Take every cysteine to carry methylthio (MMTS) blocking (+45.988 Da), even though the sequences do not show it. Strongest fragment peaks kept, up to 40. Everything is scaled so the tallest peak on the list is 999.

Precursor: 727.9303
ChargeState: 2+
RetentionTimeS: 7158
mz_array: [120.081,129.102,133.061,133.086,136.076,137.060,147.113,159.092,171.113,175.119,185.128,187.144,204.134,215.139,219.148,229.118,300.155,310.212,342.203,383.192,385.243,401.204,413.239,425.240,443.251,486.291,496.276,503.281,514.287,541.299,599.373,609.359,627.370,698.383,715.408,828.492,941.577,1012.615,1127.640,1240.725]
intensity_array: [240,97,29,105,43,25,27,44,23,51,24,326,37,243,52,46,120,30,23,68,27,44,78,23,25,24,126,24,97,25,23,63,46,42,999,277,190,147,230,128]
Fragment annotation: 175.119 [y1+ +R], 715.408 [y7+], 828.492 [y8+ +I], 941.577 [y9+ +L], 1012.615 [y10+ +A], 1127.640 [y11+ +D], 1240.725 [y12+ +L], 215.139 [b2+ +TL], 443.251 [b4+ +LD], 514.287 [b5+ +A], 627.370 [b6+ +L], 698.383 [y7-NH3+], 310.212 [b3-H2O+], 425.240 [b4-H2O+], 496.276 [b5-H2O+], 609.359 [b6-H2O+], 187.144 [a2+], 486.291 [a5+], 599.373 [a6+], 185.128 [int(AL)], 229.118 [int(LD)], 300.155 [int(LDA)], 342.203 [int(LLD)], 413.239 [int(LLDA)], 541.299 [int(PASTAL)]
Likeliest peptide: TLLDALIPASTALR - 99%
Molecular formula: C65H115N17O20
Monoisotopic mass: 1453.8504 Da
Precursor mass error: -3.0 ppm
Bonds covered: 7 of 13
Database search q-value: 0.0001
Source protein: 3,4-dihydroxy-2-butanone kinase (AXG93_3415s1380, A0A176WEB1)
Protein positions: 505-518
Precursor neutral mass: 1453.846 Da

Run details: The sample was obtained from Marchantia polymorpha. The proteins were cleaved with trypsin. Instrument used: Orbitrap Exploris 480. Fragmentation used: HCD.